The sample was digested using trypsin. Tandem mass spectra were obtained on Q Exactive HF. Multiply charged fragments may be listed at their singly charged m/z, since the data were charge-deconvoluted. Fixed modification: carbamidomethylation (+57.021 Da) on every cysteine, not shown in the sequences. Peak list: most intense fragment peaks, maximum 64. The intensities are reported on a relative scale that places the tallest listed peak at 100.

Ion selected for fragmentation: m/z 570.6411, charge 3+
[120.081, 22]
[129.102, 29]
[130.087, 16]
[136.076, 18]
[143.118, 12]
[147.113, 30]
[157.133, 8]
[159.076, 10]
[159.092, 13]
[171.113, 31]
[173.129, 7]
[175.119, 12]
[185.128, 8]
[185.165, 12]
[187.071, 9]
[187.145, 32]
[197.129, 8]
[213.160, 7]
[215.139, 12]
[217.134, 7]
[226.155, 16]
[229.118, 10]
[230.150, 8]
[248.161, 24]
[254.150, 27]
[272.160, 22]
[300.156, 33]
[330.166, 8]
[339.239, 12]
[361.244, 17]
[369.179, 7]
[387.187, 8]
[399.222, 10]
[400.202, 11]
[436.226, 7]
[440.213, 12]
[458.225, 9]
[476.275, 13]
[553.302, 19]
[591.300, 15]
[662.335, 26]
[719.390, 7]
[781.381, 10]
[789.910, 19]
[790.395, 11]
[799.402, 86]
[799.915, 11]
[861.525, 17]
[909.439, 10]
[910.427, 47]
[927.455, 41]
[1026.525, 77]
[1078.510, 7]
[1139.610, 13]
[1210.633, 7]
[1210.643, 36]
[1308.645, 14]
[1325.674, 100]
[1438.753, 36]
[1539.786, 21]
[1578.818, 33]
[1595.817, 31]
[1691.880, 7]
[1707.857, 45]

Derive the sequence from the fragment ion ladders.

Since the precursor at m/z 570.6411 has charge 3+, its neutral mass is 1708.901 Da.

y ions in order from the C-terminus, measured from water plus a proton (19.018):
y1 147.113: +128.095 = K
y2 248.161: +101.048 = T
y3 361.244: +113.083 = L/I
y4 476.275: +115.031 = D
y5 591.300: +115.025 = D
y6 662.335: +71.035 = A
y7 799.402: +137.067 = H
y8 927.455: +128.053 = Q
y9 1026.525: +99.070 = V
y10 1139.610: +113.085 = L/I
y11 1210.643: +71.033 = A
y12 1325.674: +115.031 = D
y13 1438.753: +113.079 = L/I
y14 1539.786: +101.033 = T
Remainder from the last y ion to MH+: 170.12 = tentatively A + V, or G + L/I, order unknown

b series, read from the N-terminus, beginning at a proton (1.007):
b2 171.113: +170.106 = tentatively A + V, or G + L/I, order unknown
b3 272.160: +101.047 = T

Partial sequence: <170.106>TLDALVQHADDLTK. L is written for L/I.

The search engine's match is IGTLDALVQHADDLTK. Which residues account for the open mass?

Gap 170.106 -> IG (170.106)
Its calculated mass is 1708.900 Da, and the precursor gives 1708.901.

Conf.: 0.99
Peaks accounted for: {"129.10": "y1-H2O", "130.09": "y1-NH3", "143.12": "a2", "147.11": "y1", "157.13": "internal-AL-CO", "159.08": "internal-GT", "171.11": "b2", "185.13": "internal-AL", "185.17": "internal-LV-CO", "187.07": "internal-DA", "187.15": "internal-TL-CO", "197.13": "internal-TL-H2O", "213.16": "internal-LV", "215.14": "internal-TL", "229.12": "internal-LD", "230.15": "y2-H2O", "248.16": "y2", "254.15": "b3-H2O", "272.16": "b3", "300.16": "internal-LDA", "330.17": "internal-TLD", "361.24": "y3", "387.19": "internal-GTLD", "399.22": "internal-DALV", "400.20": "y7++", "476.28": "y4", "553.30": "b6-H2O", "591.30": "y5", "662.34": "y6", "781.38": "y7-H2O", "789.91": "y15-H2O++", "790.40": "y15-NH3++", "799.40": "y7", "909.44": "y8-H2O", "910.43": "y8-NH3", "927.46": "y8", "1026.53": "y9", "1139.61": "y10", "1210.64": "y11", "1308.65": "y12-NH3", "1325.67": "y12", "1438.75": "y13", "1539.79": "y14", "1578.82": "y15-H2O"}